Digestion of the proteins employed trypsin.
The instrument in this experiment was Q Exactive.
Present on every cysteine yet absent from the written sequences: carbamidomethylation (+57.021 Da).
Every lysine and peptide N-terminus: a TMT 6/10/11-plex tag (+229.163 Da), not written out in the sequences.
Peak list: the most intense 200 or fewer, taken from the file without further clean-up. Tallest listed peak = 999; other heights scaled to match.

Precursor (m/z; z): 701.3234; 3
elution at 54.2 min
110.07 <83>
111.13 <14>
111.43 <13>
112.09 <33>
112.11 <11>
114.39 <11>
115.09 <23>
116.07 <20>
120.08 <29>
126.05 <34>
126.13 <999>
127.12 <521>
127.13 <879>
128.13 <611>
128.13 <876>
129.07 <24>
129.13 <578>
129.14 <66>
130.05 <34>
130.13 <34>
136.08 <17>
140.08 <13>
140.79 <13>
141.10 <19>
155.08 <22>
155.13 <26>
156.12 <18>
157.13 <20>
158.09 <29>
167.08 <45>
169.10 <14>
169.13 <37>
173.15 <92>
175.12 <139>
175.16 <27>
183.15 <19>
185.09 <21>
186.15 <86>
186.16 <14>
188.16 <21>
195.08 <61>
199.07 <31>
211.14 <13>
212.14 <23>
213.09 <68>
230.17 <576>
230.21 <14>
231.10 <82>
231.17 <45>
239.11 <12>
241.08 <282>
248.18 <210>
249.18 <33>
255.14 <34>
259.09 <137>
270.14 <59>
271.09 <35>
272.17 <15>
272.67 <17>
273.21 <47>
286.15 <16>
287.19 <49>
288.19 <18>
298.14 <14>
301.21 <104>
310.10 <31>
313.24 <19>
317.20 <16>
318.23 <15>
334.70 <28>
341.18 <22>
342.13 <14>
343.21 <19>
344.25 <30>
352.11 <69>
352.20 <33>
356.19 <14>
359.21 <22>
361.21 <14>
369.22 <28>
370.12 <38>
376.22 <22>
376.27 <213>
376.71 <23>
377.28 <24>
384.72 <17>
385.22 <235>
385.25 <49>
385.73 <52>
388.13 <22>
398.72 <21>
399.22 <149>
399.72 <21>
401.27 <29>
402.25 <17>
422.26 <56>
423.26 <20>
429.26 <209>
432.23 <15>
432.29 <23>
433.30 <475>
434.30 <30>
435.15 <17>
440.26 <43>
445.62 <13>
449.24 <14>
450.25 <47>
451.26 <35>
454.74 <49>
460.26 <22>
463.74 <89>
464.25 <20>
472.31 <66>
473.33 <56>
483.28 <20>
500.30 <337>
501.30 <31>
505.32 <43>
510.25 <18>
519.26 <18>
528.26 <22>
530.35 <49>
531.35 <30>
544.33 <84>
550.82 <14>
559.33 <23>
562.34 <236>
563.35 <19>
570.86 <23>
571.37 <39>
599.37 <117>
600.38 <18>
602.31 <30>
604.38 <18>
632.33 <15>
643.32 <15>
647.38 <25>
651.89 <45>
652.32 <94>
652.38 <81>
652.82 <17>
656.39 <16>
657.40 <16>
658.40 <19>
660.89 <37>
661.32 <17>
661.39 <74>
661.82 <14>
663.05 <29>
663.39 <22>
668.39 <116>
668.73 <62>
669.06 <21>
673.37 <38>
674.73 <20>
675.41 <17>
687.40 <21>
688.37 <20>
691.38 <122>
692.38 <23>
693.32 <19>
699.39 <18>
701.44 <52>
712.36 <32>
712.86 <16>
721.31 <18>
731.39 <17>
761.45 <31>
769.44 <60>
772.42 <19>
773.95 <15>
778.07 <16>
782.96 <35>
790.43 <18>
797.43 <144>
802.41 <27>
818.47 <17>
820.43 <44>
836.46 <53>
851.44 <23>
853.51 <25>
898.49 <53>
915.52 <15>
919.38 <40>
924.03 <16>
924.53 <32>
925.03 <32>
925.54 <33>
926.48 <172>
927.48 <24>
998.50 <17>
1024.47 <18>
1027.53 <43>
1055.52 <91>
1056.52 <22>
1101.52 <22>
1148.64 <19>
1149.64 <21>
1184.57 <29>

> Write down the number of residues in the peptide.
14 residues.

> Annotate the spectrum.
- 376.27: y1 +K
- 433.30: y2 +G
- 562.34: y3 +E
- 691.38: y4 +E
- 820.43: y5 +E
- 301.21: b1 +A
- 429.26: b2 +Q
- 500.30: b3 +A
- 599.37: b4 +V
- 544.33: y3-H2O
- 272.67: y3-H2O++
- 673.37: y4-H2O
- 802.41: y5-H2O
- 483.28: b3-NH3
- 668.39: b5-H3PO4
- 797.43: b6-H3PO4
- 926.48: b7-H3PO4
- 1055.52: b8-H3PO4
- 1184.57: b9-H3PO4
- 273.21: a1
- 401.27: a2
- 472.31: a3
- 571.37: a4
- 370.12: int(EEE-H2O)
- 388.13: int(EEE)
- 230.17: tag ion
- 126.13: tag reporter
- 127.12: tag reporter
- 127.13: tag reporter
- 128.13: tag reporter
- 128.13: tag reporter
- 129.13: tag reporter
- 129.14: tag reporter
- 130.13: tag reporter
- 231.17: tag ion iso1
- 377.28: y1 iso1
- 434.30: y2 iso1
- 501.30: b3 iso1
- 563.35: y3 iso1
- 692.38: y4 iso1
- 927.48: b7-H3PO4 iso1
- 1056.52: b8-H3PO4 iso1

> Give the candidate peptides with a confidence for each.
AQAVS(ph)EEEEEEEGK (confidence 99%)